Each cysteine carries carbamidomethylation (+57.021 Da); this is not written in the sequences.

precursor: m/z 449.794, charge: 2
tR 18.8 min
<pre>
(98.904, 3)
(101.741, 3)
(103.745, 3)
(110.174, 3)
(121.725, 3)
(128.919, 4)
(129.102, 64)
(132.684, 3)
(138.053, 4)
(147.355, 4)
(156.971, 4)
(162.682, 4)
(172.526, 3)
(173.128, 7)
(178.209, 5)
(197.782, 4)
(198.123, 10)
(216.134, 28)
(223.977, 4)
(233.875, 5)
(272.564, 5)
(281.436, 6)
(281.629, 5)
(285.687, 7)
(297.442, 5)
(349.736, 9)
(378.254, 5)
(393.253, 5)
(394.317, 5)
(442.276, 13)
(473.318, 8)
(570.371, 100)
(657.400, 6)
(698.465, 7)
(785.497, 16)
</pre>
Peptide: ISKPGLRK [98%]
Elemental formula: C40H75N13O10; Matched intensity: 71%; Cleavages seen: 4 of 7; From protein: Small ribosomal subunit protein uS8 (rpsH, A5FN07); Location: 80-87; Neutral mass: 897.573 Da
Peak labels: 473.318 is y4, 570.371 is y5, 285.687 is y5^2, 698.465 is y6, 349.736 is y6^2, 785.497 is y7, 393.253 is y7^2, 129.102 is y1-H2O, 173.128 is a2, 198.123 is internal SK-H2O, 216.134 is internal SK

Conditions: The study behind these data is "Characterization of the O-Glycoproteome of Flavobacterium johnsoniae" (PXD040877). Source species: Flavobacterium johnsoniae UW101. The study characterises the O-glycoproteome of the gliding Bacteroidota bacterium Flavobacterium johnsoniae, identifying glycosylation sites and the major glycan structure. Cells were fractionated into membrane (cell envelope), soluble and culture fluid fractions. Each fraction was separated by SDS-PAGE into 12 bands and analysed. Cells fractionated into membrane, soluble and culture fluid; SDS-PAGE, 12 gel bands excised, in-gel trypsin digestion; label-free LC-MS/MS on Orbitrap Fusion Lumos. Sample conditions: strain: UW101; extract: SDS-PAGE gel bands, trypsin digest. Protease used: trypsin. Instrument | Orbitrap Fusion Lumos.